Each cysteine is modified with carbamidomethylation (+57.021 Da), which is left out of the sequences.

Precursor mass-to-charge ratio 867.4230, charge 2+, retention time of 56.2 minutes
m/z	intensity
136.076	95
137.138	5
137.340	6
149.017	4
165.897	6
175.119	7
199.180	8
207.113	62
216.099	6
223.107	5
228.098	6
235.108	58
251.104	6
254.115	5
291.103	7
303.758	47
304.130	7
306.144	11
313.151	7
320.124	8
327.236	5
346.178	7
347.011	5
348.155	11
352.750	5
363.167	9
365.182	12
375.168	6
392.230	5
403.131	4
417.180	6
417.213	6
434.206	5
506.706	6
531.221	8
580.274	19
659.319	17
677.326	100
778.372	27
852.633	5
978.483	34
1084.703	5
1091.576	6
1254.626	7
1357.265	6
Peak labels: y2 +W(+31.99)K 365.182; y4 +SQ 580.274; y5 +P 677.326; y6 +T 778.372; y8 +SL 978.483; y9 +L 1091.576; y10 +Y 1254.626; b2 +YA 235.108; b3 +A 306.144; y2-NH3 348.155; y5-H2O 659.319; b4-H2O 375.168; a2 207.113; int. SQ 216.099; int. SY-CO 223.107; int. SY 251.104; int. PSQ 313.151; int. PSQW(+31.99) 531.221; Imm-Y 136.076
Sequence: YAASSYLSLTPSQW(+31.99)K
Chance of being right: 0.90
PTMs: dioxidation on W14
Theoretical neutral mass: 1732.8308 Da
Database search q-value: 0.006
Protein match: Immmunoglobulin lambda light chain variable region (IGL, A0A0A1E6M0)
Location: 197-211
Species: Equus caballus
Order taken from the database: Y1-A2, S8-L9, S12-Q13, W14-K15

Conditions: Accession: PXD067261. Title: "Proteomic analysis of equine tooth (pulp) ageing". The sample analysed here came from Equus caballus. The protein sample was treated with trypsin for digestion. Recorded on Q Exactive HF.